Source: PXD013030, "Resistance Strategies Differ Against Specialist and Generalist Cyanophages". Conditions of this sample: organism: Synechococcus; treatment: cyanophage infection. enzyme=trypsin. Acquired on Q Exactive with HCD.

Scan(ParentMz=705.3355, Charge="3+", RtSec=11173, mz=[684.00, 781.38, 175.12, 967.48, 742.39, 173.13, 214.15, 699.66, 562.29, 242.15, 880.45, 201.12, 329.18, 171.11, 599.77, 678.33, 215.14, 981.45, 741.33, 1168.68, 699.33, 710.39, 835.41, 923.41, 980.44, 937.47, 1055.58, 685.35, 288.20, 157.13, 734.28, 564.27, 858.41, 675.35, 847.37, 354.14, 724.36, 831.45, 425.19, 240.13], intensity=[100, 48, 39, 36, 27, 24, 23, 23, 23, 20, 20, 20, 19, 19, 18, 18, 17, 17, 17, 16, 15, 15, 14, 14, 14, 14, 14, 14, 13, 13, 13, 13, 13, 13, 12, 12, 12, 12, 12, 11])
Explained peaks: -
Leading candidate: no peptide assigned